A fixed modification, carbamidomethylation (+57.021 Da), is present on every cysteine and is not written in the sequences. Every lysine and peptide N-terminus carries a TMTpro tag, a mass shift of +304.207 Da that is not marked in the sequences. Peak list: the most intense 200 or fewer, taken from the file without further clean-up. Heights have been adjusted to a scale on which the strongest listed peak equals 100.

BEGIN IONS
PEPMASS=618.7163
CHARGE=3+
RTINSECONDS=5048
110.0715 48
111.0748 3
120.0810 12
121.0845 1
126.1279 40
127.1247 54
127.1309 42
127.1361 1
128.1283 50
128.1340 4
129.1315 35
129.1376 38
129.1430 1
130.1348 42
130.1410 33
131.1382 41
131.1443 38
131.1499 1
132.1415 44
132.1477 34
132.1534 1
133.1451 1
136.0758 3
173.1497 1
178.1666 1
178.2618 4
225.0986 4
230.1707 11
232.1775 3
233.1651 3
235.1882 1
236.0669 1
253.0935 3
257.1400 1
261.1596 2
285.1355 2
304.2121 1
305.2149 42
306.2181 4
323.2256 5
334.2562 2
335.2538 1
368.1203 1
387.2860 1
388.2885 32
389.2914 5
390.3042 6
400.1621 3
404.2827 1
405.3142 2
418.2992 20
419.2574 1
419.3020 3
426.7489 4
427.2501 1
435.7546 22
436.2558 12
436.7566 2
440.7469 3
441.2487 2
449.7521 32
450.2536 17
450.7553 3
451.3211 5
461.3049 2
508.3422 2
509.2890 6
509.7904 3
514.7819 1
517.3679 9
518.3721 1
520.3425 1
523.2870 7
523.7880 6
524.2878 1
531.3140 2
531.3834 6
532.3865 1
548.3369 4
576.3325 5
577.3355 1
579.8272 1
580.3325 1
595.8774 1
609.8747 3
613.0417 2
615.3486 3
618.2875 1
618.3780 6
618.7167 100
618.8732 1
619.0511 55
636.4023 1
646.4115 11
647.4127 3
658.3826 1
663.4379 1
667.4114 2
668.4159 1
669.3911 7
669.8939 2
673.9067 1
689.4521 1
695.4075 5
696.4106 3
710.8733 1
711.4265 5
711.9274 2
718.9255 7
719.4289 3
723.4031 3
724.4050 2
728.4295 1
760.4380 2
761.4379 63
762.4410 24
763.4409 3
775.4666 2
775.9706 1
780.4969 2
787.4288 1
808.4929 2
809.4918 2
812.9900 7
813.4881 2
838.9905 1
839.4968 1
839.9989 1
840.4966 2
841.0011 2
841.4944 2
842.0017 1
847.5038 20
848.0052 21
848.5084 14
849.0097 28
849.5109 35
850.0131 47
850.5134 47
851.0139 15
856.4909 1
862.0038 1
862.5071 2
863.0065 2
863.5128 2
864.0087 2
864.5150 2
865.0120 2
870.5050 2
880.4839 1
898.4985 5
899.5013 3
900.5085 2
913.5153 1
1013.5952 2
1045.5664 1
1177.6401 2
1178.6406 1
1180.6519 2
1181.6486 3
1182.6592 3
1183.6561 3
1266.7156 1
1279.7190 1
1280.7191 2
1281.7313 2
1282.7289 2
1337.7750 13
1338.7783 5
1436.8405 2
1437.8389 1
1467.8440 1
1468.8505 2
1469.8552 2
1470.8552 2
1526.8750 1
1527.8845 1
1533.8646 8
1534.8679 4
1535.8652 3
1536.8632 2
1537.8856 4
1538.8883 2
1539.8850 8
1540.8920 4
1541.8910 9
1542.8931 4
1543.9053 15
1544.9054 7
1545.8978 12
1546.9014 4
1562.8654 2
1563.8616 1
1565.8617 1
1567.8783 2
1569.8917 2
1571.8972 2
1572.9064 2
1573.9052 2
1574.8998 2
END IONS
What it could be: not identified

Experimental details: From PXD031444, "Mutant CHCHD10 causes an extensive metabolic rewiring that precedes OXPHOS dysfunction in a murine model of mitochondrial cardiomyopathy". Derived from Mus musculus. Conditions of this sample: material: heart. Protease: trypsin. Spectra were acquired by HCD fragmentation; the instrument was Orbitrap Fusion Lumos.